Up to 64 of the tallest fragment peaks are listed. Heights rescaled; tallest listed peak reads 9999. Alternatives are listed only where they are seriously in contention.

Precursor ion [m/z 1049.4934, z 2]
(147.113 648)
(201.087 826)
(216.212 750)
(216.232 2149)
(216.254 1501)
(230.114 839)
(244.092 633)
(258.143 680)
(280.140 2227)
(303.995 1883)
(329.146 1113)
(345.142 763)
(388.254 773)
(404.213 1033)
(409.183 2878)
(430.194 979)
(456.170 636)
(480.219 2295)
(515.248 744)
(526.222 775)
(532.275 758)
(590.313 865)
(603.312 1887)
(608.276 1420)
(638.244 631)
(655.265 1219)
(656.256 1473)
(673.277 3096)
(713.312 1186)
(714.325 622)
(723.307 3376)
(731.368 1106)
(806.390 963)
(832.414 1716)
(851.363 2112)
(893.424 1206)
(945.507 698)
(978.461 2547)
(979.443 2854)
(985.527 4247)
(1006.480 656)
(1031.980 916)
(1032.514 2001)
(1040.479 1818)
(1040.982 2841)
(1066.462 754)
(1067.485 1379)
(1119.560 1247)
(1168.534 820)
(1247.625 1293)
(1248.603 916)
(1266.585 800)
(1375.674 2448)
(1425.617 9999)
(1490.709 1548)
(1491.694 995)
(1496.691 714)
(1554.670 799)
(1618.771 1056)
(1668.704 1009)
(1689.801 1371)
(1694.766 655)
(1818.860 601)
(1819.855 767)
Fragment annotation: 147.113 (y1) | 404.213 (y3) | 532.275 (y4) | 603.312 (y5) | 731.368 (y6) | 832.414 (y7) | 945.507 (y8) | 1032.514 (y9) | 1119.560 (y10) | 1247.625 (y11) | 1375.674 (y13) | 1490.709 (y14) | 1618.771 (y15) | 1689.801 (y16) | 1818.860 (y17) | 978.461 (y18++) | 280.140 (b3) | 409.183 (b4) | 480.219 (b5) | 608.276 (b6) | 723.307 (b7) | 851.363 (b9) | 1066.462 (b11) | 1266.585 (b13) | 1694.766 (b17) | 258.143 (y2-H2O) | 515.248 (y4-NH3) | 1040.479 (prec-H2O++) | 1040.982 (prec-NH3++) | 230.114 (internal TQ) | 244.092 (internal QD) | 1819.855 (y17 isotope)
Ranked matches:
  AAHEAQDGAQSSLTQAQQEK (confidence 99%)
Molecular formula: C84H136N28O35; Precursor mass error: -0.0 ppm; Intensity explained: 49%; Bonds covered: 16 of 19; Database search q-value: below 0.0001; Taxon: Bos taurus; Neutral mass: 2096.972 Da; Order taken from the database: G8-A9, Q18-E19
Looks chimeric with: AEQTNEPC[Carbamidomethyl]TSSSSESDLQK [z=2] - 201.087 (b2) | 329.146 (b3) | 388.254 (y3) | 430.194 (b4) | 590.313 (y5) | 673.277 (b6) | 806.390 (y7) | 893.424 (y8) | 1067.485 (y10) | 1168.534 (y11) | 1425.617 (y13) | 1668.704 (y15)

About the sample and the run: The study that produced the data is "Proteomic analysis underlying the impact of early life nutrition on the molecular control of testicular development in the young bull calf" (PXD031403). In terms of species, the sample is from Bos taurus. Sample details: material: testes parenchyma. Enzyme: trypsin. Spectra from Q Exactive, fragmentation method HCD.